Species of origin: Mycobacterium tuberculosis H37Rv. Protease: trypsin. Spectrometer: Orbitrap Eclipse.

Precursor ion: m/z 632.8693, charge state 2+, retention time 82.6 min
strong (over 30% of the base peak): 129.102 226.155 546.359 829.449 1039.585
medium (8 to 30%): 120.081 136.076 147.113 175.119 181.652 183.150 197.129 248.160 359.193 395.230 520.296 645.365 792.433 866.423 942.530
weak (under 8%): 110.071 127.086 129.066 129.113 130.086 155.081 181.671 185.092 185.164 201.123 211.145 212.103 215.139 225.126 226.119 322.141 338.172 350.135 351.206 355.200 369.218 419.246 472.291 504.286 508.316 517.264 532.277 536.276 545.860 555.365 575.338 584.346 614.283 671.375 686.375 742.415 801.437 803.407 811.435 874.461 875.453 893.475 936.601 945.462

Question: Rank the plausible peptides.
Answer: PKPLSAYLFTK
Confidence in the match: 99%
Not ruled out: nothing close

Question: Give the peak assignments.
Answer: 147.113 [y1] | 248.160 [y2] | 395.230 [y3] | 508.316 [y4] | 671.375 [y5] | 742.415 [y6] | 829.449 [y7] | 942.530 [y8] | 1039.585 [y9] | 520.296 [y9++] | 584.346 [y10++] | 226.155 [b2] | 129.102 [y1-H2O] | 130.086 [y1-NH3] | 811.435 [y7-H2O] | 575.338 [y10-H2O++] | 183.150 [internal PL-CO] | 201.123 [internal LS] | 211.145 [internal PL] | 322.141 [internal SAY] | 532.277 [internal PLSAY] | 645.365 [internal PLSAYL] | 120.081 [F immonium] | 136.076 [Y immonium]